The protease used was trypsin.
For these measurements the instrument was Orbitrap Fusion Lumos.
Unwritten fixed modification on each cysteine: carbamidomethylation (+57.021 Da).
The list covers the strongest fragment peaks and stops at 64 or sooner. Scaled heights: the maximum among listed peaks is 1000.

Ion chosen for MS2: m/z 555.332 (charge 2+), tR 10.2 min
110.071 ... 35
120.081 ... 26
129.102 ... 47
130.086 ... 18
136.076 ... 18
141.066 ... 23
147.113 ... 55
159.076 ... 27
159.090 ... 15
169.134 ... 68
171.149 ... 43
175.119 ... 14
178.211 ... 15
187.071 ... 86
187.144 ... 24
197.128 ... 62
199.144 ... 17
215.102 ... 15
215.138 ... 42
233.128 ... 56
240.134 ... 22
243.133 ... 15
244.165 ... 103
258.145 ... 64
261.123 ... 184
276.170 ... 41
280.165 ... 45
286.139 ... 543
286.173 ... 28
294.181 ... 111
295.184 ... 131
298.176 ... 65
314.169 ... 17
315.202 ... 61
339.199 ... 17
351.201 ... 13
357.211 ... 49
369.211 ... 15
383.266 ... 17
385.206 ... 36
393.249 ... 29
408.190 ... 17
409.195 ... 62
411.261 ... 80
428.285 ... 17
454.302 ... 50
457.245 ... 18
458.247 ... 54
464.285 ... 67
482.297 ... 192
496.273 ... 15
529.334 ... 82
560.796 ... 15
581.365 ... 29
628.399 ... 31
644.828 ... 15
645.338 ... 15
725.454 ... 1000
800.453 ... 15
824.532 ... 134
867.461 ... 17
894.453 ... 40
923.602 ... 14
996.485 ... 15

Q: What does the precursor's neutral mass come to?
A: Neutral mass = 2 × (m/z − 1.00728) = 1108.649 Da.

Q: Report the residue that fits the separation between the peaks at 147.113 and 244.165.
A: The spacing of 97.052 matches proline (P), whose residue mass is 97.053.

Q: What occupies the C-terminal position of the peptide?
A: K, lysine.

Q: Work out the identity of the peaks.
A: y1+ at 147.113, y2+ at 244.165, y3+ at 315.202, y4+ at 428.285, y5+ at 529.334, y6+ at 628.399, y7+ at 725.454, b2+ at 187.071, b3+ at 286.139, b4+ at 385.206, y1-H2O+ at 129.102, y1-NH3+ at 130.086, y3-NH3+ at 298.176, y4-NH3+ at 411.261, a2+ at 159.076, a3+ at 258.145, a4+ at 357.211, int VP-CO at 169.134, int VV-CO at 171.149, int TL-CO at 187.144, int VP at 197.128, int VV at 199.144, int DV at 215.102, int TL at 215.138, int TLA at 286.173, int DVV at 314.169, int PVTLA at 482.297

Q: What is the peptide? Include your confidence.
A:
- ADVVPVTLAPK (99%)

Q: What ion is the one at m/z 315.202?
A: m/z 315.202 is y3+: the last 3 residues (APK), charge 1+.

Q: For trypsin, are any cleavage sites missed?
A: No, none.

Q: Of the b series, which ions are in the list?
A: b2, b3 and b4.